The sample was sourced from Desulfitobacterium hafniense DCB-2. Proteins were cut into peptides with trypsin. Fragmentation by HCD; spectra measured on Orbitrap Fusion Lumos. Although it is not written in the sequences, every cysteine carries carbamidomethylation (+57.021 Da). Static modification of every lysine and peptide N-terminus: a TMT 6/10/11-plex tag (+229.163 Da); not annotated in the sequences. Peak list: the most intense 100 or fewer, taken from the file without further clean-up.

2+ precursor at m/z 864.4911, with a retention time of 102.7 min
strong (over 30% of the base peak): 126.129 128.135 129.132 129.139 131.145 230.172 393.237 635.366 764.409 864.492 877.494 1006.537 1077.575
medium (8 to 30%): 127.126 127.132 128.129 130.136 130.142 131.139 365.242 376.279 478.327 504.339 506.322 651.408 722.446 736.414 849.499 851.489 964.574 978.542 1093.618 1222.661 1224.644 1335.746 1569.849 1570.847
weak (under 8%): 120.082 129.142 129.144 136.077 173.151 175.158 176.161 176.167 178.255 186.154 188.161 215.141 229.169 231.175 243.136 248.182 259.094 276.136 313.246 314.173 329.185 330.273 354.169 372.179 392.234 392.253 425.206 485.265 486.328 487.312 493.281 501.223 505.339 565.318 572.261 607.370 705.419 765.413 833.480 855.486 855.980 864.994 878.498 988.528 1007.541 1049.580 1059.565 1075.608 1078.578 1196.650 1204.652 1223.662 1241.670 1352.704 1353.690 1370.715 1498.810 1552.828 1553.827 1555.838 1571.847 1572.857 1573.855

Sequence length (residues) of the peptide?
10 residues long.

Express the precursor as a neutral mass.
1726.968 Da, from (m/z − 1.00728) × 2.

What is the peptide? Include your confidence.
* YIEELEAFQK (very high)

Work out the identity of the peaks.
230.172 whole tag | 764.409 b4+ | 393.237 b1+ | 1006.537 b6+ | 129.139 reporter ion | 864.492 precursor++ | 129.132 reporter ion | 128.135 reporter ion | 131.145 reporter ion | 635.366 b3+ | 1077.575 b7+ | 126.129 reporter ion | 877.494 b5+ | 130.142 reporter ion | 130.136 reporter ion | 365.242 a1+ | 131.139 reporter ion | 376.279 y1+ | 722.446 y4+ | 506.322 b2+ | 128.129 reporter ion | 127.132 reporter ion | 127.126 reporter ion | 651.408 y3+ | 504.339 y2+ | 851.489 y5+ | 736.414 a4+ | 1222.661 y8+ | 964.574 y6+ | 1224.644 b8+ | 1335.746 y9+ | 1093.618 y7+ | 478.327 a2+ | 978.542 a6+ | 849.499 a5+ | 607.370 a3+ | 372.179 int(IEE) | 243.136 int(IE) | 1196.650 a8+ | 1352.704 b9+ | 487.312 y2-NH3+ | 354.169 int(IEE-H2O) | 120.082 immonium F | 259.094 int(EE) | 1007.541 b6+ isotope | 833.480 y5-H2O+ | 1049.580 a7+ | 314.173 int(LEA) | 1075.608 y7-H2O+ | 1204.652 y8-H2O+ | 765.413 b4+ isotope | 855.486 precursor-H2O++ | 864.994 precursor++ isotope | 1078.578 b7+ isotope | 215.141 int(IE-CO) | 988.528 b6-H2O+ | 486.328 y2-H2O+ | 1059.565 b7-H2O+ | 136.077 immonium Y | 878.498 b5+ isotope | 1223.662 y8+ isotope | 501.223 int(EELE) | 129.142 reporter ion | 276.136 int(FQ) | 505.339 y2+ isotope | 485.265 int(IEEL) | 231.175 whole tag isotope | 705.419 y4-NH3+ | 129.144 reporter ion

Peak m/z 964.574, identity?
The ion y6+ accounts for m/z 964.574: the last 6 residues (LEAFQK), charge 1+.

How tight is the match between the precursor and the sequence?
Compared with the calculated m/z (864.4846), the error amounts to +7.5 ppm.